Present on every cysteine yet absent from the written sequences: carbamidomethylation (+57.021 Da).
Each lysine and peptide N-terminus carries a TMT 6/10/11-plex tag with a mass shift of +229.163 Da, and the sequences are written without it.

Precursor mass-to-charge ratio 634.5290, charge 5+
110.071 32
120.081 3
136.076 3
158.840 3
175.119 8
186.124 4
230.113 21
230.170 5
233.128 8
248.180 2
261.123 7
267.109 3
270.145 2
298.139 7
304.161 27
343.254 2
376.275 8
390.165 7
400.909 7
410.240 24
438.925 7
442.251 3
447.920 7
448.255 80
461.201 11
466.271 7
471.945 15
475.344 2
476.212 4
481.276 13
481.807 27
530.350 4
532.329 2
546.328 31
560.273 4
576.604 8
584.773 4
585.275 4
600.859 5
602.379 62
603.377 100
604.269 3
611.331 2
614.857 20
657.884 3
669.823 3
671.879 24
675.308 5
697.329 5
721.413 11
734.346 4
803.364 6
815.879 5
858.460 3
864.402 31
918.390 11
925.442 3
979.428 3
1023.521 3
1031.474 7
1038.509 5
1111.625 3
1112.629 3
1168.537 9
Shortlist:
1. KFLDEHNVPYEAVHLDQAQGDER (0.99)
Mods: only the fixed ones
Molecular formula: C134[13C]8H216N36[15N]2O44
Theoretical neutral mass: 3167.6042 Da
Precursor mass error: +1.4 ppm
Explained intensity: 60%
Bonds covered: 17 of 22
Protein match: Glutaredoxin family protein (DQK91_14915, A0A6P1ZF32)
Position in protein: 28-50
Protein's organism: Oceanidesulfovibrio marinus
Explained peaks: 110.071 [imm. H], 120.081 [imm. F], 136.076 [imm. Y], 175.119 [y1], 230.170 [intact tag], 233.128 [int(PY-CO)], 261.123 [int(PY)], 267.109 [int(EH)], 304.161 [y2], 390.165 [int(PYE)], 410.240 [b6 3+], 448.255 [b7 3+], 461.201 [int(PYEA)], 476.212 [y4], 481.276 [b8 3+], 481.807 [b4 2+], 546.328 [b5 2+], 560.273 [int(PYEAV)], 576.604 [y15 3+], 584.773 [y10 2+], 585.275 [y10 2+ iso1], 604.269 [y5], 614.857 [b6 2+], 669.823 [y12 2+], 671.879 [b7 2+], 675.308 [y6], 697.329 [int(PYEAVH)], 721.413 [b8 2+], 734.346 [y13 2+], 803.364 [y7], 815.879 [y14 2+], 864.402 [y15 2+], 918.390 [y8], 1031.474 [y9], 1168.537 [y10]

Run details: Species: Oceanidesulfovibrio marinus. Experimental condition: run type: fraction series; strain: CS1; material: cells. The protein sample was treated with trypsin for digestion. Instrument = Q Exactive Plus; fragmentation = HCD.